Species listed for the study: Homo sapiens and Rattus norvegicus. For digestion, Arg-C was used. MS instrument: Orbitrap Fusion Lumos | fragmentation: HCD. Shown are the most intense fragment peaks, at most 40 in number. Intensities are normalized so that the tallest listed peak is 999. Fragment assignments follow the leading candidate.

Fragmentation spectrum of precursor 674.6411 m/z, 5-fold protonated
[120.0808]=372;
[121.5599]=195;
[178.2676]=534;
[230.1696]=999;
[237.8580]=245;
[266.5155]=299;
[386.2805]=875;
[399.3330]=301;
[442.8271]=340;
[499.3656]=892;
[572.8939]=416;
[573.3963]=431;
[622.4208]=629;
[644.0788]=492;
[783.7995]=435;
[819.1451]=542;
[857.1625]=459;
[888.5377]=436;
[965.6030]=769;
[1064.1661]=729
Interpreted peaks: {"y12++": 965.6030, "y12+++": 644.0788, "b3++": 386.2805, "b4++": 442.8271, "b5++": 499.3656, "b6++": 572.8939, "b7++": 622.4208, "imm F": 120.0808, "intact tag": 230.1696, "b6++ isotope": 573.3963}
Assignment: [TMT6plex]-K[TMT6plex]AIIIFVPVPQLK[TMT6plex]SFQK[TMT6plex]IQVR
Certainty: probable
Other candidates: -
Modifications: a TMT 6/10/11-plex tag on the N-terminus, a TMT 6/10/11-plex tag on K1, a TMT 6/10/11-plex tag on K13 and a TMT 6/10/11-plex tag on K17 | Molecular formula: C150[13C]16H278N34[15N]4O34 | Precursor mass error: +2.4 ppm | Bonds covered: 6 of 20 | Neutral mass: 3368.169 Da | Residues whose order the peaks leave open: K1-I3, P8-V9, P10-R21